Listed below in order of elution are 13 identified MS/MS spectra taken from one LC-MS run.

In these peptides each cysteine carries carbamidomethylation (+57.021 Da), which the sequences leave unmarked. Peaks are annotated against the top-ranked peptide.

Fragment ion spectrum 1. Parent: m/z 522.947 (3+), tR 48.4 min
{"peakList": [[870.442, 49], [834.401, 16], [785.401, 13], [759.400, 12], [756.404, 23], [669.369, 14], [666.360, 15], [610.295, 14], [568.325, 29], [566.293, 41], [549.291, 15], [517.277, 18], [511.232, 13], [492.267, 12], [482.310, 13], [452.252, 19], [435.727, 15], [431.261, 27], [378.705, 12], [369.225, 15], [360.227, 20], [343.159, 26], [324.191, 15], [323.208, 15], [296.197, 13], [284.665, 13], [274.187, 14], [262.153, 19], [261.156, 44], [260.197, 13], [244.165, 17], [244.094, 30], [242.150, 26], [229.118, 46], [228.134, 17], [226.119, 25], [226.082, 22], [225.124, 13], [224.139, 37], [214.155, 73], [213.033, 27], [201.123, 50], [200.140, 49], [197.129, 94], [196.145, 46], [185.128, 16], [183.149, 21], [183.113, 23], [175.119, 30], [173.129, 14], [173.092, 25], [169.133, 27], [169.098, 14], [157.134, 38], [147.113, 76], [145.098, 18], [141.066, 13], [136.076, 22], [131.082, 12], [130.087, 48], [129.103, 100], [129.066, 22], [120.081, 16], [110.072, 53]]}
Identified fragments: 110.072 -> imm(H) | 129.103 -> y(1)-H2O | 130.087 -> y(1)-NH3 | 131.082 -> y(2)++ | 147.113 -> y(1) | 200.140 -> NI-CO internal | 201.123 -> VE-CO internal | 214.155 -> a(2) | 224.139 -> b(2)-H2O | 225.124 -> b(2)-NH3 | 226.082 -> EN-H2O internal | 228.134 -> NI internal | 229.118 -> VE internal | 242.150 -> b(2) | 244.094 -> EN internal | 261.156 -> y(2) | 284.665 -> y(5)++ | 323.208 -> b(3)-H2O | 324.191 -> b(3)-NH3 | 343.159 -> VEN internal | 360.227 -> y(3) | 378.705 -> y(7)++ | 431.261 -> y(4) | 435.727 -> y(8)++ | 452.252 -> b(4)-H2O | 492.267 -> y(9)++ | 517.277 -> parent-NH3+++ | 549.291 -> y(10)++ | 566.293 -> b(5)-H2O | 568.325 -> y(5) | 669.369 -> y(6) | 756.404 -> y(7) | 870.442 -> y(8)
Candidate peptides:
- QLVENINSTHAVNK - very high, 99%
Modifications: none; Monoisotopic mass: 1565.8162 Da; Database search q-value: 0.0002; Neutral mass: 1565.819 Da

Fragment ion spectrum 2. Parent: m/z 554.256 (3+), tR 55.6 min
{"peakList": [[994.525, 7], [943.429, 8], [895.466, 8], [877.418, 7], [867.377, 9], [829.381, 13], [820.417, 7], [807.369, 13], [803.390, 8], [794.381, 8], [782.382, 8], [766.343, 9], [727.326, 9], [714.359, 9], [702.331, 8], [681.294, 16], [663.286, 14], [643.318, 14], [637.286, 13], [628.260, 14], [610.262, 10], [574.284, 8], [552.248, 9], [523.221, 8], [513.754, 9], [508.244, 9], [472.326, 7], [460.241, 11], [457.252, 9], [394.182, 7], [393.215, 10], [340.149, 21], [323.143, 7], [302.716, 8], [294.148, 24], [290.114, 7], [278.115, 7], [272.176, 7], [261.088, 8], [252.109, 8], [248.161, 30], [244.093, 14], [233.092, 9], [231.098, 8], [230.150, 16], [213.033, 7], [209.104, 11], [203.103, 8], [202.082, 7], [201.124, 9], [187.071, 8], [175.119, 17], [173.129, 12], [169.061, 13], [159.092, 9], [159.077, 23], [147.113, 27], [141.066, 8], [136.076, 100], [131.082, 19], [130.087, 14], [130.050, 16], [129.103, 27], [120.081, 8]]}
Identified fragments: 129.103 -> y(1)-H2O | 130.050 -> b(1) | 130.087 -> y(1)-NH3 | 147.113 -> y(1) | 159.077 -> a(2) | 169.061 -> b(2)-H2O | 187.071 -> b(2) | 230.150 -> y(2)-CH4SO | 244.093 -> b(3) | 294.148 -> y(2) | 393.215 -> y(3) | 508.244 -> y(4) | 523.221 -> b(6) | 610.262 -> b(7) | 637.286 -> y(5) | 663.286 -> b(8)-H2O | 681.294 -> b(8) | 702.331 -> y(6)-CH4SO | 794.381 -> b(9) | 867.377 -> y(7) | 877.418 -> b(10)-H2O
Candidate peptides:
- (+42.01)-SGGAAHSALTEEDVM(+15.99)K - very high, 99%
Modifications: acetylation on the N-terminus and oxidation on M15; Monoisotopic mass: 1659.7410 Da; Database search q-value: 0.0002; Neutral mass: 1659.746 Da
Likely also present: ASGNYATVIAHNPDTK, charge 3, m/z 553.61; its peaks: 248.161 -> y(2) | 460.241 -> y(4) | 574.284 -> y(5) | 782.382 -> y(7) | 895.466 -> y(8) | 994.525 -> y(9)

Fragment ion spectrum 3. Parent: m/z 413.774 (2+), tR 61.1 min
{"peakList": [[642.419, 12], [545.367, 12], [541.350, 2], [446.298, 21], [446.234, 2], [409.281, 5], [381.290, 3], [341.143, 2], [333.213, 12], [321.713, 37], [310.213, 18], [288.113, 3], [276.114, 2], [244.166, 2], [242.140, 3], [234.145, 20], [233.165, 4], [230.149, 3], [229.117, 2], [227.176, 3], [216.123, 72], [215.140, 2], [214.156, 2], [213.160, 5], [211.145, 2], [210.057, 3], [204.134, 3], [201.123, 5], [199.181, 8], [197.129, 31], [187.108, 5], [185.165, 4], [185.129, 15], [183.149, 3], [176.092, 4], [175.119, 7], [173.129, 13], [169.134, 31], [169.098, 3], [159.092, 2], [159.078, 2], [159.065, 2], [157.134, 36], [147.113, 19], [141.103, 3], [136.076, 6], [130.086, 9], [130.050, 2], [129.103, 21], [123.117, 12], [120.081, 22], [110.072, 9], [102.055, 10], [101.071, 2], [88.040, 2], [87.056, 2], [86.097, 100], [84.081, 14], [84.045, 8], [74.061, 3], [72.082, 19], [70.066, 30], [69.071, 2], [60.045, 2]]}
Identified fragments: 60.045 -> imm(S) | 70.066 -> imm(P) | 72.082 -> imm(V) | 84.081 -> imm(K-NH3) | 86.097 -> imm(L/I) | 129.103 -> y(1)-H2O | 130.086 -> y(1)-NH3 | 141.103 -> AP-CO internal | 147.113 -> y(1) | 157.134 -> a(2) | 169.098 -> AP internal | 169.134 -> PV-CO internal | 185.129 -> b(2) | 185.165 -> VI-CO internal | 187.108 -> VS internal | 197.129 -> PV internal | 213.160 -> VI internal | 215.140 -> y(4)-NH3++ | 234.145 -> y(2) | 310.213 -> PVI internal | 321.713 -> y(6)++ | 333.213 -> y(3) | 409.281 -> PVIV internal | 446.298 -> y(4) | 545.367 -> y(5) | 642.419 -> y(6)
Candidate peptides:
- LAPVIVSK - very high, 99%
Modifications: none; Monoisotopic mass: 825.5324 Da; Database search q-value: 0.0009; Neutral mass: 825.533 Da

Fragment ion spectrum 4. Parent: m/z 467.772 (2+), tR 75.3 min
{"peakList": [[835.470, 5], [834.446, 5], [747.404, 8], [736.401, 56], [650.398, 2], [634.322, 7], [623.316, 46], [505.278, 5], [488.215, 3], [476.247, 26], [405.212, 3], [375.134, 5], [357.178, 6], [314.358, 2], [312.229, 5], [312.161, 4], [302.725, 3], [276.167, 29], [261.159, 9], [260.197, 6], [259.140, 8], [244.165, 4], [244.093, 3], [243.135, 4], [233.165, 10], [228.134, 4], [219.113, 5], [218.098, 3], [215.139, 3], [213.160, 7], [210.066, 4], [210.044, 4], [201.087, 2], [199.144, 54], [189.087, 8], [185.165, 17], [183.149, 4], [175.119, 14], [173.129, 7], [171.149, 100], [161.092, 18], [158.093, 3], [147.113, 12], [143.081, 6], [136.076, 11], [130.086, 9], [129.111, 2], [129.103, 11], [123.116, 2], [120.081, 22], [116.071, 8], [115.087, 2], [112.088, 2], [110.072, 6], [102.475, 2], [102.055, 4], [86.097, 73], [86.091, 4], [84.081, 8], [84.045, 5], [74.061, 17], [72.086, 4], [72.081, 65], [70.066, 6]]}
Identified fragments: 72.081 -> imm(V) | 74.061 -> imm(T) | 84.045 -> imm(E-H2O) | 86.097 -> imm(L/I) | 102.055 -> imm(E) | 112.088 -> imm(R-NH3) | 120.081 -> imm(F) | 158.093 -> y(1)-NH3 | 171.149 -> a(2) | 175.119 -> y(1) | 185.165 -> VI-CO internal | 199.144 -> b(2) | 201.087 -> AE internal | 213.160 -> VI internal | 219.113 -> FA internal | 233.165 -> IF-CO internal | 259.140 -> y(2)-NH3 | 261.159 -> IF internal | 276.167 -> y(2) | 312.161 -> y(5)++ | 312.229 -> b(3) | 405.212 -> y(3) | 476.247 -> y(4) | 623.316 -> y(5) | 736.401 -> y(6) | 835.470 -> y(7)
Candidate peptides:
- VVIFAETR - very high, 99%
Modifications: none; Monoisotopic mass: 933.5284 Da; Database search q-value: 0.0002; Neutral mass: 933.529 Da
Likely also present: TSLENMIK, charge 2, m/z 468.25; its peaks: 147.113 -> y(1) | 189.087 -> b(2) | 260.197 -> y(2) | 505.278 -> y(4) | 634.322 -> y(5) | 747.404 -> y(6) | 834.446 -> y(7)

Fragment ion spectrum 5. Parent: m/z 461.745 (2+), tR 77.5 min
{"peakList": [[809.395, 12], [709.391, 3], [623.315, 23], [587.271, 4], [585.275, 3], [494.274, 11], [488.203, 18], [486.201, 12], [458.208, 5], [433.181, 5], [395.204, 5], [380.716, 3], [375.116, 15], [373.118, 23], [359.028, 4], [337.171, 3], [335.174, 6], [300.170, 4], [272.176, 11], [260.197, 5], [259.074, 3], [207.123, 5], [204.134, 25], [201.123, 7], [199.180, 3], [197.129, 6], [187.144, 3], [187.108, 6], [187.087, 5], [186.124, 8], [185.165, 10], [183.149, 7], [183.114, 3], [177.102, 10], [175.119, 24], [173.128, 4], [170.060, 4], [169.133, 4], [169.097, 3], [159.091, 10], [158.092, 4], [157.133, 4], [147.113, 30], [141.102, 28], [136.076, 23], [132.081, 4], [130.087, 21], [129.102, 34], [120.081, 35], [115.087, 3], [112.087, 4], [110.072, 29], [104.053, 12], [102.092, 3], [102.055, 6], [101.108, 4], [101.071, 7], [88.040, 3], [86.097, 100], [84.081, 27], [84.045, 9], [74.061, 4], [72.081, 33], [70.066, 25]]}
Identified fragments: 72.081 -> imm(V) | 84.045 -> imm(E-H2O) | 86.097 -> imm(L/I) | 102.055 -> imm(E) | 112.087 -> imm(R-NH3) | 136.076 -> imm(Y) | 158.092 -> y(1)-NH3 | 159.091 -> imm(W) | 175.119 -> y(1) | 272.176 -> a(2) | 300.170 -> b(2) | 395.204 -> y(3) | 494.274 -> y(4) | 623.315 -> y(5) | 809.395 -> y(6)
Candidate peptides:
- IWEVGYR - very high, 98%
Modifications: none; Monoisotopic mass: 921.4709 Da; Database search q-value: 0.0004; Neutral mass: 921.475 Da

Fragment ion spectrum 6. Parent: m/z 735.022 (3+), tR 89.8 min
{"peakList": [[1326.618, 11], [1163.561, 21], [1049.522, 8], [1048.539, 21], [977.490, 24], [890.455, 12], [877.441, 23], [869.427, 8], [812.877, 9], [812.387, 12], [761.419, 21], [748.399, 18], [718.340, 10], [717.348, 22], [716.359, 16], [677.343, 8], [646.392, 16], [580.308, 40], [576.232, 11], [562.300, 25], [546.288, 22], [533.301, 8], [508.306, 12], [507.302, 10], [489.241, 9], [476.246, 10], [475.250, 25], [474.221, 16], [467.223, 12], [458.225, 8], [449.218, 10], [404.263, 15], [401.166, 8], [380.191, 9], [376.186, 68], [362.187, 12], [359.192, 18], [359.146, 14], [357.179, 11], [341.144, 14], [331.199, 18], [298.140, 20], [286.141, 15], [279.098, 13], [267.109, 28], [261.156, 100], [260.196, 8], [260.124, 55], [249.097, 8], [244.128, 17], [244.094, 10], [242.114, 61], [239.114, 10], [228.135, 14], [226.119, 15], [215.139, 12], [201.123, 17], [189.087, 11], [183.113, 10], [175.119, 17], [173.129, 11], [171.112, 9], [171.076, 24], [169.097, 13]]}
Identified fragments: 239.114 -> a(2) | 249.097 -> b(2)-H2O | 267.109 -> b(2) | 298.140 -> PAE internal | 362.187 -> b(3)-H2O | 380.191 -> b(3) | 404.263 -> y(3) | 449.218 -> b(4)-H2O | 467.223 -> b(4) | 489.241 -> y(8)++ | 533.301 -> y(4) | 562.300 -> b(5)-H2O | 576.232 -> PAEYD internal | 580.308 -> b(5) | 646.392 -> y(5) | 748.399 -> b(7) | 761.419 -> y(6) | 812.387 -> y(14)++ | 877.441 -> b(8) | 890.455 -> y(7) | 977.490 -> y(8) | 1048.539 -> y(9) | 1163.561 -> y(10) | 1326.618 -> y(11)
Candidate peptides:
- HELSLPAEYDASEDLETRK - very high, 99%
Modifications: none; Monoisotopic mass: 2202.0441 Da; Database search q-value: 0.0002; Neutral mass: 2202.044 Da

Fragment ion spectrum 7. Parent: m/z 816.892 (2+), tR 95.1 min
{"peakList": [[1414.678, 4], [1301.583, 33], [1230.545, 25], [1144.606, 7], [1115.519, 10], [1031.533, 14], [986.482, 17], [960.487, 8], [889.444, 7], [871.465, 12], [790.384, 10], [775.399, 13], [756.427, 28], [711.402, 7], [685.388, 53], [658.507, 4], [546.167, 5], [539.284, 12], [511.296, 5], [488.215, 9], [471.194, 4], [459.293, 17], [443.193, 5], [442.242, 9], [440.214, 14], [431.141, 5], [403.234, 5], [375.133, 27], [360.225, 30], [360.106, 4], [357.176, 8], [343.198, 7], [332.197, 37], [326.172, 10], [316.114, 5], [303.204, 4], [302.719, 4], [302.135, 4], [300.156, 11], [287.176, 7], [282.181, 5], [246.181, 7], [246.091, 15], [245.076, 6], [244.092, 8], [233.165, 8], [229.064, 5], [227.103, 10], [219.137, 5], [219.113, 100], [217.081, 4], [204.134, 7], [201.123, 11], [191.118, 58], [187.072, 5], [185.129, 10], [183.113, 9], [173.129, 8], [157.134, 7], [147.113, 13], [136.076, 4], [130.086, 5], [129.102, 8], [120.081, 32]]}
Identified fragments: 120.081 -> imm(F) | 129.102 -> y(1)-H2O | 130.086 -> y(1)-NH3 | 147.113 -> y(1) | 157.134 -> IA-CO internal | 185.129 -> IA internal | 187.072 -> AD internal | 191.118 -> a(2) | 217.081 -> DE-CO internal | 219.113 -> b(2) | 227.103 -> PE internal | 245.076 -> DE internal | 246.181 -> y(2) | 300.156 -> IAD internal | 316.114 -> ADE internal | 326.172 -> PEV internal | 332.197 -> b(3) | 343.198 -> y(3)-NH3 | 360.106 -> DED internal | 360.225 -> y(3) | 403.234 -> b(4) | 431.141 -> ADED internal | 440.214 -> PEVN internal | 459.293 -> y(4) | 539.284 -> PEVNV internal | 685.388 -> y(6) | 756.427 -> y(7) | 871.465 -> y(8) | 986.482 -> y(9) | 1115.519 -> y(10) | 1230.545 -> y(11) | 1301.583 -> y(12) | 1414.678 -> y(13)
Candidate peptides:
- AFIADEDDAPEVNVK - very high, 99%
Modifications: none; Monoisotopic mass: 1631.7679 Da; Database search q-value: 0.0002; Neutral mass: 1631.769 Da

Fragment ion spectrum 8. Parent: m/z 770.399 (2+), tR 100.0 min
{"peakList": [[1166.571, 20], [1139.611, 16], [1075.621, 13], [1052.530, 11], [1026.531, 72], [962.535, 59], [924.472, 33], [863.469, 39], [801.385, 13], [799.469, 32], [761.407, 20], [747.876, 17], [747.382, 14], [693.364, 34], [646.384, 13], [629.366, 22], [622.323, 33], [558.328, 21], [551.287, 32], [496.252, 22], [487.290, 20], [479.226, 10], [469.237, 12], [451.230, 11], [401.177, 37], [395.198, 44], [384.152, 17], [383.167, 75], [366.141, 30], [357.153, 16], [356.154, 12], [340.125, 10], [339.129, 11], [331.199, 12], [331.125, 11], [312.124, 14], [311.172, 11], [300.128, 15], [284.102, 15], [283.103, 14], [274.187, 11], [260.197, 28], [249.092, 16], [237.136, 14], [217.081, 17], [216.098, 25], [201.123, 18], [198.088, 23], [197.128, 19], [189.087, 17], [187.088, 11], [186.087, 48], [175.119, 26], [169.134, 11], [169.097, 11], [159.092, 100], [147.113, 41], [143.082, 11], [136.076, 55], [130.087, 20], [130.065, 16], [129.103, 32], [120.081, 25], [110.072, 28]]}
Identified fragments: 129.103 -> y(1)-H2O | 130.087 -> y(1)-NH3 | 136.076 -> imm(Y) | 147.113 -> y(1) | 186.087 -> b(2) | 283.103 -> b(3)-NH3 | 300.128 -> b(3) | 331.199 -> y(3)-CH4SO | 383.167 -> b(4)-H2O | 384.152 -> b(4)-NH3 | 395.198 -> y(3) | 401.177 -> b(4) | 487.290 -> y(5)-CH4SO | 496.252 -> b(5)-H2O | 551.287 -> y(5) | 558.328 -> y(6)-CH4SO | 622.323 -> y(6) | 629.366 -> y(7)-CH4SO | 693.364 -> y(7) | 799.469 -> y(9)-CH4SO | 863.469 -> y(9) | 962.535 -> y(10)-CH4SO | 1026.531 -> y(10) | 1075.621 -> y(11)-CH4SO | 1139.611 -> y(11)
Candidate peptides:
- ANNTIYGLAAGVM(+15.99)TK - very high, 99%
Modifications: oxidation on M13; Monoisotopic mass: 1538.7763 Da; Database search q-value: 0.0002; Neutral mass: 1538.783 Da
Likely also present: STWNQYDASEVLK, charge 2, m/z 770.87; its peaks: 189.087 -> b(2) | 260.197 -> y(2) | 761.407 -> y(7) | 924.472 -> y(8) | 1052.530 -> y(9) | 1166.571 -> y(10)

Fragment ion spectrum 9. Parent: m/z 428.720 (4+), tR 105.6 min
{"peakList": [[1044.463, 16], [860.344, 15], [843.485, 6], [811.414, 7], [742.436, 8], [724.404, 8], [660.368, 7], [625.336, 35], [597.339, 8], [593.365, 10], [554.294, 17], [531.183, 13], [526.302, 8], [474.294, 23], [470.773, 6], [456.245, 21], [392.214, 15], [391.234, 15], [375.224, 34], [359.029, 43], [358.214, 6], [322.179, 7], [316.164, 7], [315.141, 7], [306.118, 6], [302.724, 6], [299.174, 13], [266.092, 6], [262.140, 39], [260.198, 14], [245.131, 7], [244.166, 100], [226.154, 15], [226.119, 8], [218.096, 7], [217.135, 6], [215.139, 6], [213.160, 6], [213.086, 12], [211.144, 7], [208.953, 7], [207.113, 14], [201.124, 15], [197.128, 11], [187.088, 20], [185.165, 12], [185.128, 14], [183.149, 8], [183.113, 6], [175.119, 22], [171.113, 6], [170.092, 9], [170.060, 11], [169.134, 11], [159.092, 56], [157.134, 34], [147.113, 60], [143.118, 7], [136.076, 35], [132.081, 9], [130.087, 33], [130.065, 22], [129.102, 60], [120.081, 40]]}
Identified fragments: 129.102 -> y(1)-H2O | 130.087 -> y(1)-NH3 | 136.076 -> imm(Y) | 147.113 -> y(1) | 157.134 -> a(2) | 185.128 -> b(2) | 226.154 -> y(2)-H2O | 244.166 -> y(2) | 392.214 -> y(7)++ | 456.245 -> y(4) | 531.183 -> HDYD internal | 1044.463 -> b(9)
Candidate peptides:
- ALSELHDYDVIPDPK - high, 90%
Modifications: none; Monoisotopic mass: 1710.8465 Da; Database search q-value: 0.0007; Neutral mass: 1710.851 Da

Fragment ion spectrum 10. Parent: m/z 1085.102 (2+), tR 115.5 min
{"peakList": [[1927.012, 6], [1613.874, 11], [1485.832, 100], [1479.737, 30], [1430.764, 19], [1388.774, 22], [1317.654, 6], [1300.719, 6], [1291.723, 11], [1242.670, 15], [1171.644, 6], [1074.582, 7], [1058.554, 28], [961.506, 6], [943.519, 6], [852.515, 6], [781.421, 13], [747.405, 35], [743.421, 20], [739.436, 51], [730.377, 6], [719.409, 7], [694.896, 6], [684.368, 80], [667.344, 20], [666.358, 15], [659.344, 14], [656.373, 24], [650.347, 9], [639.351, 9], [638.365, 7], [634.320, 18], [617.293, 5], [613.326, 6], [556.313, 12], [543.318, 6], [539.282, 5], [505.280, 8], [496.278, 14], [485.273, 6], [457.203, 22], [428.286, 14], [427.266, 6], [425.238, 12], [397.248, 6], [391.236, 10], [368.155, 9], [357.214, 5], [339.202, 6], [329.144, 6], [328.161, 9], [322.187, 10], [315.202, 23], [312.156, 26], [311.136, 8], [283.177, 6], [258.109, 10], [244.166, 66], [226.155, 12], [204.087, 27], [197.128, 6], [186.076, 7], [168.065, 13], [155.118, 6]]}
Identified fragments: 197.128 -> PV internal | 226.155 -> y(2)-H2O | 244.166 -> y(2) | 258.109 -> EQ internal | 311.136 -> EQA-H2O internal | 312.156 -> PVD internal | 315.202 -> y(3) | 328.161 -> QAGA internal | 329.144 -> EQA internal | 339.202 -> b(3)-H2O | 357.214 -> b(3) | 391.236 -> PPPV internal | 425.238 -> IPVD internal | 428.286 -> y(4) | 485.273 -> b(4) | 496.278 -> PVDIA internal | 505.280 -> PPPVN internal | 539.282 -> b(5)-NH3 | 543.318 -> y(5) | 556.313 -> b(5) | 613.326 -> b(6) | 634.320 -> PPPVNE internal | 650.347 -> b(13)-H2O++ | 656.373 -> a(7) | 659.344 -> b(13)++ | 666.358 -> b(7)-H2O | 667.344 -> b(7)-NH3 | 684.368 -> b(7) | 694.896 -> y(13)++ | 739.436 -> y(7) | 743.421 -> y(14)++ | 781.421 -> b(8) | 852.515 -> y(8) | 1074.582 -> b(11) | 1291.723 -> y(12) | 1388.774 -> y(13) | 1430.764 -> b(14) | 1485.832 -> y(14) | 1613.874 -> y(16)
Candidate peptides:
- KVEQAGAPPPVNEIPVDIAPK - very high, 99%
Modifications: none; Monoisotopic mass: 2168.1841 Da; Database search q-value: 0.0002; Neutral mass: 2168.189 Da

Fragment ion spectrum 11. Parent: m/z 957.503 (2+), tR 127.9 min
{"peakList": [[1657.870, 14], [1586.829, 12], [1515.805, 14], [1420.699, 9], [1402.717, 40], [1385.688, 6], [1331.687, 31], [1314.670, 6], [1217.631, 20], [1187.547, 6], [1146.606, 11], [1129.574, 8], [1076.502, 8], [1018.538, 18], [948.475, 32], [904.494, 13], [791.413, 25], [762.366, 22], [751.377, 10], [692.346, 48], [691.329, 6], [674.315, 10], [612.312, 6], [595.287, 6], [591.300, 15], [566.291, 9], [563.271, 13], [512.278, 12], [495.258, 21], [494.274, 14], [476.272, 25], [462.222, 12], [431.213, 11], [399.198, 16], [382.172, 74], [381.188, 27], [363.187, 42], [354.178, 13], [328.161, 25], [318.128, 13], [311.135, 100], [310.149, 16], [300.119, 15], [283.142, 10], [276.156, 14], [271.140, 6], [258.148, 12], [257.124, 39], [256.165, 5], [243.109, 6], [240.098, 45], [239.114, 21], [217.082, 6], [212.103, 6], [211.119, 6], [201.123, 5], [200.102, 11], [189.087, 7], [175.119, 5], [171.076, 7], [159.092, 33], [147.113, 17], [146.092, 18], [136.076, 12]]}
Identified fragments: 147.113 -> y(1) | 200.102 -> QA internal | 201.123 -> VT internal | 217.082 -> TD internal | 239.114 -> b(2)-H2O | 240.098 -> b(2)-NH3 | 243.109 -> QN internal | 256.165 -> AAL internal | 257.124 -> b(2) | 258.148 -> y(2)-H2O | 271.140 -> QAA internal | 276.156 -> y(2) | 310.149 -> b(3)-H2O | 311.135 -> b(3)-NH3 | 328.161 -> b(3) | 363.187 -> y(3) | 381.188 -> b(4)-H2O | 382.172 -> b(4)-NH3 | 399.198 -> b(4) | 476.272 -> y(4) | 494.274 -> b(5)-H2O | 495.258 -> b(5)-NH3 | 512.278 -> b(5) | 566.291 -> b(6)-NH3 | 591.300 -> y(5) | 692.346 -> y(6) | 751.377 -> b(8)-NH3 | 791.413 -> y(7) | 904.494 -> y(8) | 1018.538 -> y(9) | 1129.574 -> y(10)-NH3 | 1146.606 -> y(10) | 1217.631 -> y(11) | 1314.670 -> y(12)-NH3 | 1331.687 -> y(12) | 1385.688 -> y(13)-NH3 | 1402.717 -> y(13) | 1420.699 -> b(14)-H2O | 1515.805 -> y(14) | 1586.829 -> y(15) | 1657.870 -> y(16)
Candidate peptides:
- QQAALANAQNLVTDISEK - very high, 99%
Modifications: none; Monoisotopic mass: 1912.9854 Da; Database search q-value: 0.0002; Neutral mass: 1912.991 Da
Likely also present: TSELVYNQESEWAEQQWAQTGEEK, charge 3, m/z 957.43; its peaks: 189.087 -> b(2) | 318.128 -> b(3) | 431.213 -> b(4) | 462.222 -> y(4) | 563.271 -> y(5) | 691.329 -> y(6) | 762.366 -> y(7) | 1076.502 -> y(9)

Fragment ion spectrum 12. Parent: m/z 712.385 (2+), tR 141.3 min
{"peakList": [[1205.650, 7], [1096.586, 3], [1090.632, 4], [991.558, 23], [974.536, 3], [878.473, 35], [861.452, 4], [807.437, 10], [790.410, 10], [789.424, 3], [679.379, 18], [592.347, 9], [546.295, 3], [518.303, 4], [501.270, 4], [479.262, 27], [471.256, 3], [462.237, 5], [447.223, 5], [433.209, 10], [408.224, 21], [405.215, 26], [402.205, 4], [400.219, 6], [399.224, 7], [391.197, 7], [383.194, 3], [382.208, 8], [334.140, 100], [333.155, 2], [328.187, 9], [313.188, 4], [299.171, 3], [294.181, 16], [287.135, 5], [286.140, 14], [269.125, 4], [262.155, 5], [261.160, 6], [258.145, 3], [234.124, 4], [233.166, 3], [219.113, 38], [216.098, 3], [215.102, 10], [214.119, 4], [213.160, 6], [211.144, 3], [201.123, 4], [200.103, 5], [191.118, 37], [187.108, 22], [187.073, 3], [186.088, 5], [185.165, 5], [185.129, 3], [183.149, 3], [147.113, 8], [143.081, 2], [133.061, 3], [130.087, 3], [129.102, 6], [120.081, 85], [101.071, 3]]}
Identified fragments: 101.071 -> imm(Q) | 120.081 -> imm(F) | 129.102 -> y(1)-H2O | 130.087 -> y(1)-NH3 | 147.113 -> y(1) | 185.129 -> LA internal | 185.165 -> VL-CO internal | 186.088 -> AN internal | 187.073 -> AD internal | 187.108 -> DV-CO internal | 191.118 -> a(2) | 200.103 -> AQ internal | 201.123 -> SI internal | 213.160 -> VL internal | 215.102 -> DV internal | 216.098 -> QS internal | 219.113 -> b(2) | 269.125 -> AQS-H2O internal | 286.140 -> ADV internal | 287.135 -> AQS internal | 294.181 -> y(2) | 299.171 -> IAN internal | 313.188 -> LAQ internal | 328.187 -> DVL internal | 333.155 -> ANF internal | 334.140 -> b(3) | 391.197 -> y(3)-NH3 | 399.224 -> ADVL internal | 400.219 -> LAQS internal | 405.215 -> a(4) | 408.224 -> y(3) | 433.209 -> b(4) | 462.237 -> y(4)-NH3 | 479.262 -> y(4) | 546.295 -> b(5) | 592.347 -> y(5) | 679.379 -> y(6) | 789.424 -> y(7)-H2O | 790.410 -> y(7)-NH3 | 807.437 -> y(7) | 861.452 -> y(8)-NH3 | 878.473 -> y(8) | 974.536 -> y(9)-NH3 | 991.558 -> y(9) | 1090.632 -> y(10) | 1205.650 -> y(11)
Candidate peptides:
- FADVLAQSIANFK - very high, 99%
Modifications: none; Monoisotopic mass: 1422.7507 Da; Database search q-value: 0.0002; Neutral mass: 1422.755 Da

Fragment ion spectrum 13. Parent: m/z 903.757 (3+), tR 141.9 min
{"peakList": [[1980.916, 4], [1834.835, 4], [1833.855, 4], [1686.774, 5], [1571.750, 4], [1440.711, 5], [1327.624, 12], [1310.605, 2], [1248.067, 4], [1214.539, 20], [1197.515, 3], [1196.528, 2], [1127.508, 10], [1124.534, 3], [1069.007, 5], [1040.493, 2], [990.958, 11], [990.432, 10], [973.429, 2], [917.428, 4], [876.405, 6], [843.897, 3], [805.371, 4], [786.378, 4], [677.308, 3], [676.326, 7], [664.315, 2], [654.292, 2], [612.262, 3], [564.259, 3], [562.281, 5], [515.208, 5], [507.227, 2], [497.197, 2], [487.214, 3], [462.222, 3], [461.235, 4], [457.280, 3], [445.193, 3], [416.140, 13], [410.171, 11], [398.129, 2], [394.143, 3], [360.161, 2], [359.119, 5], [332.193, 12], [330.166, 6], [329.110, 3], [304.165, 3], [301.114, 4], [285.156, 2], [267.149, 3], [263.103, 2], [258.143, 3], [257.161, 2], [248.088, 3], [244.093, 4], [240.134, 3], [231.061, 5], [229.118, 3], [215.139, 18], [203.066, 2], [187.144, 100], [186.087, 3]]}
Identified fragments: 186.087 -> QG internal | 187.144 -> a(2) | 203.066 -> DD-CO internal | 215.139 -> b(2) | 229.118 -> ID internal | 231.061 -> DD internal | 244.093 -> DQ internal | 257.161 -> y(2)-H2O | 258.143 -> y(2)-NH3 | 263.103 -> FD internal | 285.156 -> QGV internal | 301.114 -> DQG internal | 304.165 -> GVF internal | 330.166 -> b(3) | 332.193 -> y(3) | 359.119 -> DDQ internal | 360.161 -> DML internal | 394.143 -> FDM internal | 410.171 -> FFD internal | 416.140 -> DDQG internal | 445.193 -> b(4) | 461.235 -> y(4) | 487.214 -> y(9)-NH3++ | 507.227 -> FDML internal | 562.281 -> y(5) | 564.259 -> y(10)++ | 612.262 -> b(6)-H2O | 664.315 -> y(12)++ | 676.326 -> y(6) | 786.378 -> y(14)++ | 805.371 -> y(7) | 843.897 -> y(15)++ | 876.405 -> b(8) | 917.428 -> b(16)++ | 973.429 -> y(9)-NH3 | 990.958 -> y(17)++ | 1040.493 -> y(18)++ | 1069.007 -> y(19)++ | 1127.508 -> y(10) | 1196.528 -> y(11)-H2O | 1197.515 -> y(11)-NH3 | 1214.539 -> y(11) | 1248.067 -> y(22)++ | 1310.605 -> y(12)-NH3 | 1327.624 -> y(12) | 1440.711 -> y(13) | 1571.750 -> y(14) | 1686.774 -> y(15) | 1833.855 -> b(16) | 1980.916 -> y(17)
Candidate peptides:
- TIDDQGVFFDMLLSHNAENTEGQK - very high, 99%
Modifications: none; Monoisotopic mass: 2708.2388 Da; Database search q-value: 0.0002; Neutral mass: 2708.249 Da

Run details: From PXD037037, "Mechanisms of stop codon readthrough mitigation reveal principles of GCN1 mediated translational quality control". Species in the dataset: Caenorhabditis elegans and Homo sapiens. Protease: trypsin. How were the spectra acquired? On Q Exactive HF, using HCD.